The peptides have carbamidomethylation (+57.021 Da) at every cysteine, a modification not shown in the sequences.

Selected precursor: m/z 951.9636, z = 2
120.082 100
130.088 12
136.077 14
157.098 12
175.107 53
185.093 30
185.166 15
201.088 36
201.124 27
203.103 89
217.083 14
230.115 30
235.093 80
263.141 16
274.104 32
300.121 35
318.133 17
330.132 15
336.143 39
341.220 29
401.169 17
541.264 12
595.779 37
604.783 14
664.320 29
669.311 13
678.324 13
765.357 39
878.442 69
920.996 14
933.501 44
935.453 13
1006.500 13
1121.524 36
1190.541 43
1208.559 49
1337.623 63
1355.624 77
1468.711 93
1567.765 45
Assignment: AEEAINHLGADSFLVTTD
Match probability: 0.99
Formula: C82H127N21O31; Calculated monoisotopic mass: 1901.9007 Da; Precursor mass error: +6.3 ppm; Explained intensity: 82%; Bond coverage: 13 of 17; From protein: Probable cinnamyl alcohol dehydrogenase 9 (CAD9, P42734); Protein positions: 220-237; Observed mass: 1901.913 Da; Cleavage: one end was not made by the enzyme
Matched peaks: Imm-F = 120.082, b14 = 1468.711, int TT = 203.103, y2 = 235.093, b13 = 1355.624, b8 = 878.442, b13-H2O = 1337.623, int TT-CO = 175.107, b12 = 1208.559, b15 = 1567.765, b12-H2O = 1190.541, y3 = 336.143, b7 = 765.357, b12-H2O²⁺ = 595.779, b2 = 201.088, b11 = 1121.524, int ADS = 274.104, int TT-H2O = 185.093, int VT = 201.124, y3-H2O = 318.133, b4 = 401.169, b3 = 330.132, b12²⁺ = 604.783, y2-H2O = 217.083, b13-H2O²⁺ = 669.311, b13²⁺ = 678.324, b9 = 935.453, b10 = 1006.500

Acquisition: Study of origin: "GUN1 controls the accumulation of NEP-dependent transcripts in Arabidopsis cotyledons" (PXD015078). Sample organism: Arabidopsis thaliana. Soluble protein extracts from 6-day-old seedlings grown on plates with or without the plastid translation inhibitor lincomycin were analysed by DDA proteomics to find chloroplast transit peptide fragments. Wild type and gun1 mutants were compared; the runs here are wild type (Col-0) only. Sample conditions: strain: Col-0; genotype: wild type; material: seedlings (cotyledons); treatment: lincomycin; time: 6 days after sowing; extract: soluble protein fraction. The proteins were cleaved with trypsin. The instrument in this experiment was Q Exactive.